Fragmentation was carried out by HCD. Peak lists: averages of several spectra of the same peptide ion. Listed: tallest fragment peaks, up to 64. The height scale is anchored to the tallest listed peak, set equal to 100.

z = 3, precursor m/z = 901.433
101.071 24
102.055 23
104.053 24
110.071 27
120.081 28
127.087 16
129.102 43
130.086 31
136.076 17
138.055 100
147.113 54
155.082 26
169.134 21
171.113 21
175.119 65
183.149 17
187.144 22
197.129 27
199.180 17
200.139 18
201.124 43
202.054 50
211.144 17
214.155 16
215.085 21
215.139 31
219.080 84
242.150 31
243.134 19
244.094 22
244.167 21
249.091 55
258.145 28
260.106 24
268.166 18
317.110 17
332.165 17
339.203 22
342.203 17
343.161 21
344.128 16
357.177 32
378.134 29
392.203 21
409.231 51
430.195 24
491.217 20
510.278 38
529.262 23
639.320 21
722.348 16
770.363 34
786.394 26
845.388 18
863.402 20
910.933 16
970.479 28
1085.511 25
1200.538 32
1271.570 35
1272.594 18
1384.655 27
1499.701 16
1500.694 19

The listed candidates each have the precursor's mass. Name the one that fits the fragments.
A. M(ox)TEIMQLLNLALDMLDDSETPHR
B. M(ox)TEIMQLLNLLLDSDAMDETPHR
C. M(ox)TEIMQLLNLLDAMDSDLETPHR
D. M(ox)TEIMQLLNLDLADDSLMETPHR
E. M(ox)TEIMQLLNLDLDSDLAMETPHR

Which one? D, M(ox)TEIMQLLNLDLADDSLMETPHR. Matched ions (b and y): 10 for A, 9 for B, 11 for C, 14 for D and 12 for E.

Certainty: probable, 95%
Assignments:
y(1): 175.119
y(3): 409.231
y(4): 510.278
y(5): 639.320
y(6): 770.363
y(8): 970.479
y(9): 1085.511
y(10): 1200.538
y(11): 1271.570
y(12): 1384.655
b(2): 249.091
b(3): 378.134
b(4): 491.217
b(7): 863.402
y(3)-NH3: 392.203
b(7)-H2O: 845.388
int. SLM: 332.165
int. LDL: 342.203
int. NLD: 343.161
imm(Q): 101.071
imm(E): 102.055
imm(M): 104.053
imm(H): 110.071
y(11) isotope: 1272.594